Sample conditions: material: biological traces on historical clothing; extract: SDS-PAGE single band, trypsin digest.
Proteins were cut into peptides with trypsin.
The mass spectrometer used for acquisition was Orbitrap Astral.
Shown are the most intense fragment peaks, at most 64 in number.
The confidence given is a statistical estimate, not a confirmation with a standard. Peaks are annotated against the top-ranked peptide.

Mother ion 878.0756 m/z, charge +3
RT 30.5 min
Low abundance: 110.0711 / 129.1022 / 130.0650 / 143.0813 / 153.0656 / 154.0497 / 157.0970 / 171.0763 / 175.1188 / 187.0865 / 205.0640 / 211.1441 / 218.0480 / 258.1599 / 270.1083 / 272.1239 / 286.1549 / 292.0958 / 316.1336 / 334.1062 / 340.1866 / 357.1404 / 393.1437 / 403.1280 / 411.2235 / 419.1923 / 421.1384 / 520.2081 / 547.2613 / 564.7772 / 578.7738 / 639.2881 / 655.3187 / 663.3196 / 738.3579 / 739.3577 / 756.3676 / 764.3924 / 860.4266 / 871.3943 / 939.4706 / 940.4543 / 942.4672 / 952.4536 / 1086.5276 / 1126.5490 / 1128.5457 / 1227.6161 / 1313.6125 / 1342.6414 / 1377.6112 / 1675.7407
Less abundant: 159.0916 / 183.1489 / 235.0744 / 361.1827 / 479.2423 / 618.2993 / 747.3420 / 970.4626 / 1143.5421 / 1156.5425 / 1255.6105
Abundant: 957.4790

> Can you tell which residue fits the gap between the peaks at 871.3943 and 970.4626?
The step is 99.0683; valine (V) has residue mass 99.0684 and matches it.

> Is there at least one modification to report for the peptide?
Reportable modification: yes; oxidation on M13.

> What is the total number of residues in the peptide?
Peptide length = 23 residues.

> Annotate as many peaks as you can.
175.1188 = y1 +R; 361.1827 = y3 +GE; 547.2613 = y4 +W; 618.2993 = y5 +A; 747.3420 = y6 +E; 860.4266 = y7 +I; 957.4790 = y8 +P; 479.2423 = y8(2+); 1086.5276 = y9 +E; 1143.5421 = y10 +G; 1377.6112 = y12 +SM[+15.9949]; 157.0970 = b2 +GV; 272.1239 = b3 +D; 419.1923 = b4 +F; 655.3187 = b6 +VH; 756.3676 = b7 +T; 871.3943 = b8 +D; 970.4626 = b9 +V; 1156.5425 = b10 +W; 578.7738 = b10(2+); 1255.6105 = b11 +V; 1342.6414 = b12 +S; 1675.7407 = b15 +M[+15.9949]GE; 939.4706 = y8-H2O; 940.4543 = y8-NH3; 1313.6125 = y12-CH4SO; 738.3579 = b7-H2O; 952.4536 = b9-H2O; 129.1022 = a2; 942.4672 = a9; 1128.5457 = a10; 1227.6161 = a11; 183.1489 = int. PI-CO; 205.0640 = int. M[+15.9949]G; 211.1441 = int. PI; 235.0744 = int. SM[+15.9949]; 258.1599 = int. VW-CO; 286.1549 = int. VW; 292.0958 = int. SM[+15.9949]G; 334.1062 = int. M[+15.9949]GE; 340.1866 = int. EPI; 411.2235 = int. PIEA; 421.1384 = int. SM[+15.9949]GE; 110.0711 = Imm-H; 159.0916 = Imm-W

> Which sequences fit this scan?
GVDFVHTDVWVSM[+15.9949]GEPIEAWGER (confidence 0.99)

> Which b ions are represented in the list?
b2, b3, b4, b6, b7, b8, b9, b10, b11, b12 and b15.

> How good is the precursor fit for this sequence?
Using the theoretical m/z of 878.0761, one obtains an error of -0.5 ppm.

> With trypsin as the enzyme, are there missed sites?
There are none.